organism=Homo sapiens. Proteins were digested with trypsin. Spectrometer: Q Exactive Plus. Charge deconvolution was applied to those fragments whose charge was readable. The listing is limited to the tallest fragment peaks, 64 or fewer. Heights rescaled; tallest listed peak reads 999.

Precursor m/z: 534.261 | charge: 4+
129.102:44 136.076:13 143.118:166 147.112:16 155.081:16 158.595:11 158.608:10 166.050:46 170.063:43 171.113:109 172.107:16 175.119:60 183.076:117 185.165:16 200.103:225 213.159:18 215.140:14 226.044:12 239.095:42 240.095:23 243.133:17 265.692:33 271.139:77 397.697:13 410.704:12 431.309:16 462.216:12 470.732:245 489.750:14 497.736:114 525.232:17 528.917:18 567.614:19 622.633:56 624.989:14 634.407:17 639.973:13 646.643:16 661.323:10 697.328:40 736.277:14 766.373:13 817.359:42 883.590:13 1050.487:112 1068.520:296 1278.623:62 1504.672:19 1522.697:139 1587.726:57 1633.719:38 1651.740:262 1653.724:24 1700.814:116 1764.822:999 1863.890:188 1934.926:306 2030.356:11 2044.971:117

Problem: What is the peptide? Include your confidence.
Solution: AQAVLEEDHYGM[+15.9949]EDVKKR (almost certain)

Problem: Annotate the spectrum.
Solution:
175.119 y1
431.309 y3
265.692 y4++
489.750 y8++
1278.623 y10
697.328 y11++
1522.697 y12
1651.740 y13
1764.822 y14
1863.890 y15
1934.926 y16
200.103 b2
271.139 b3
1504.672 y12-H2O
1633.719 y13-H2O
817.359 y13-H2O++
1700.814 y14-CH4SO
2044.971 y17-H2O
183.076 b2-NH3
172.107 a2
143.118 internal-AV-CO
171.113 internal-AV
185.165 internal-VL-CO
213.159 internal-VL
215.140 internal-LE-CO
243.133 internal-LE
136.076 imm Y

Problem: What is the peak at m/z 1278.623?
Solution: m/z 1278.623 = y10; the last 10 residues (HYGMEDVKKR), charge 1+.